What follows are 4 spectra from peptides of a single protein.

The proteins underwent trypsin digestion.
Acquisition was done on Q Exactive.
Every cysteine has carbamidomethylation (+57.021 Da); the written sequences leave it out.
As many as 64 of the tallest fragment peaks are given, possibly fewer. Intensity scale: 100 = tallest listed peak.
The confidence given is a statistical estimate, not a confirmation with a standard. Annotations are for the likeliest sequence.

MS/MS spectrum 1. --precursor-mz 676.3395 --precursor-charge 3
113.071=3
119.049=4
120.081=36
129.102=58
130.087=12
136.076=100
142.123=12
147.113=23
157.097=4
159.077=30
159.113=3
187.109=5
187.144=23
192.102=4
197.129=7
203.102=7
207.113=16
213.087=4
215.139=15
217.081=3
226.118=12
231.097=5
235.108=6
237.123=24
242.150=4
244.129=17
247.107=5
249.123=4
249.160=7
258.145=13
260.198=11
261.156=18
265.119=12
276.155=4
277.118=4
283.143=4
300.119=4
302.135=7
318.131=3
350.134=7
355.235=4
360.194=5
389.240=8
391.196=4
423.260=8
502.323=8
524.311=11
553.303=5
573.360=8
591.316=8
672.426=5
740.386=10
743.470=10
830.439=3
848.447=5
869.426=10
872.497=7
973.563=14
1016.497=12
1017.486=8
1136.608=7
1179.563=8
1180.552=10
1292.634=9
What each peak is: 120.081: imm F, 129.102: y1-H2O, 130.087: y1-NH3, 136.076: imm Y, 147.113: y1, 157.097: internal GV, 159.077: b2, 159.113: internal VS-CO, 187.109: internal VS, 203.102: internal ET-CO, 207.113: internal SF-CO, 213.087: internal ET-H2O, 217.081: internal ES, 231.097: internal ET, 235.108: internal SF, 237.123: internal TY-CO, 244.129: internal DK, 247.107: internal TY-H2O, 249.123: internal FE-CO, 258.145: b3, 260.198: y2, 265.119: internal TY, 277.118: internal FE, 300.119: internal SET-H2O, 318.131: internal SET, 350.134: internal SFD, 391.196: internal FDK, 423.260: y3, 524.311: y4, 740.386: y6, 830.439: b8-H2O, 848.447: b8, 869.426: y7, 1016.497: y8, 1179.563: y9, 1292.634: y10
ID: TGVSFDKLYFESETYLK
Certainty: 0.99
Looks chimeric with: ITYTEAVALLEK, 2+, precursor 675.88. Ions: 215.139: b2, 276.155: y2, 389.240: y3, 502.323: y4, 573.360: y5, 672.426: y6, 743.470: y7, 973.563: y9

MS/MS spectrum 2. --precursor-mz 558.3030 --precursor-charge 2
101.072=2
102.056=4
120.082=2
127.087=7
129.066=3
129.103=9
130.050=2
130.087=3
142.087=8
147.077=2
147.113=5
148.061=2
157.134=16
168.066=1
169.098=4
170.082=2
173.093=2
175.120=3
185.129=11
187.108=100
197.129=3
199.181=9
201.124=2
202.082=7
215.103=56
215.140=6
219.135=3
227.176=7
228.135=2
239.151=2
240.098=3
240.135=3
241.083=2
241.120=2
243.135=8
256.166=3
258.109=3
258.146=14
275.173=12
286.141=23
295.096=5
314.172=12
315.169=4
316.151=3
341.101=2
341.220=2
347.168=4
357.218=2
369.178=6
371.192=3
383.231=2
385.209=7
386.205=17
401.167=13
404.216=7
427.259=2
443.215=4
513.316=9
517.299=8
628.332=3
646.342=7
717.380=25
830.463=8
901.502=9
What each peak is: 101.072: imm Q, 102.056: imm E, 129.103: y1-H2O, 130.087: y1-NH3, 147.113: y1, 157.134: internal AL-CO, 185.129: internal AL, 187.108: a2, 215.103: b2, 215.140: internal EI-CO, 240.098: internal EQ-H2O, 243.135: internal EI, 256.166: internal ALA, 258.109: internal EQ, 258.146: a3, 275.173: y2, 286.141: b3, 314.172: internal LAE, 371.192: internal IEQ, 385.209: internal ALAE, 386.205: y3-H2O, 404.216: y3, 427.259: internal LAEI, 443.215: internal AEIE, 517.299: y4, 628.332: y5-H2O, 646.342: y5, 717.380: y6, 830.463: y7, 901.502: y8
ID: DVALAEIEQK
Certainty: 0.99

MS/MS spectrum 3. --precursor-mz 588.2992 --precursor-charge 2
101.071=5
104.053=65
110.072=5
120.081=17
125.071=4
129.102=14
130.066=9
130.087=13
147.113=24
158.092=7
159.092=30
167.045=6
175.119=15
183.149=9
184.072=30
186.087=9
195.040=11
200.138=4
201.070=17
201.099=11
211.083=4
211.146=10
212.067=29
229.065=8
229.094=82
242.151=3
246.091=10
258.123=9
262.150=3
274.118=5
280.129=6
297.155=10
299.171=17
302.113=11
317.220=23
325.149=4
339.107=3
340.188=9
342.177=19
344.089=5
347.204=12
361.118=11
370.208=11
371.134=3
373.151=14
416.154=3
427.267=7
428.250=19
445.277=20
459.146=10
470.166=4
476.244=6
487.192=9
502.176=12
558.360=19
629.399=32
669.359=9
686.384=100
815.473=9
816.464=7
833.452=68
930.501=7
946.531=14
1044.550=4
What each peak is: 101.071: imm Q, 104.053: imm M, 129.102: y1-H2O, 130.087: y1-NH3, 147.113: y1, 159.092: imm W, 229.065: b2-NH3, 246.091: b2, 299.171: internal IQG, 317.220: y3, 344.089: b3-NH3, 361.118: b3, 370.208: internal AIQG, 373.151: internal DWA, 416.154: internal NDW, 427.267: y4-H2O, 428.250: y4-NH3, 445.277: y4, 487.192: internal NDWA, 558.360: y5, 629.399: y6, 815.473: y7, 930.501: y8, 1044.550: y9
ID: MNDWAIQGIK
Certainty: 0.99
Looks chimeric with: NNIFPLETAR, 2+, precursor 587.82. Ions: 175.119: y1, 229.094: b2, 342.177: b3, 347.204: y3, 476.244: y4, 686.384: y6, 833.452: y7, 946.531: y8

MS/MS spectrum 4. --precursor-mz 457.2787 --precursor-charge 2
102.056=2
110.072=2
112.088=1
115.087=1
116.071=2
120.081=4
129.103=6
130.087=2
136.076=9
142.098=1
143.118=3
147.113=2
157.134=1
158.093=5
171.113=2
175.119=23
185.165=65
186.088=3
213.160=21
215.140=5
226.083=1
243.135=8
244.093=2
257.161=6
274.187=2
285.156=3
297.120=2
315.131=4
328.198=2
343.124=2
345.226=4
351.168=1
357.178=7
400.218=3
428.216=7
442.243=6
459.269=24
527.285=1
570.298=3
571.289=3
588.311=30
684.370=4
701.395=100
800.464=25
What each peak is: 102.056: imm E, 112.088: imm R-NH3, 143.118: internal AV-CO, 158.093: y1-NH3, 171.113: internal AV, 175.119: y1, 185.165: a2, 186.088: internal NA, 213.160: b2, 215.140: internal LE-CO, 226.083: internal EN-H2O, 243.135: internal LE, 244.093: internal EN, 257.161: y2-NH3, 274.187: y2, 285.156: internal NAV, 297.120: internal ENA-H2O, 315.131: internal ENA, 328.198: y3-NH3, 345.226: y3, 357.178: internal LEN, 428.216: internal LENA, 442.243: y4-NH3, 459.269: y4, 570.298: y5-H2O, 571.289: y5-NH3, 588.311: y5, 684.370: y6-NH3, 701.395: y6, 800.464: y7
ID: IVLENAVR
Certainty: 0.99

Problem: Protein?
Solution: Arginine--tRNA ligase (argS, A0AAE6IVN8, Treponema phagedenis).

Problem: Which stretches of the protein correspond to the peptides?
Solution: MNDWAIQGIK (247-256), TGVSFDKLYFESETYLK (262-278), DVALAEIEQK (407-416), IVLENAVR (573-580).

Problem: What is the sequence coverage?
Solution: covered=45; length=590 residues; coverage=8%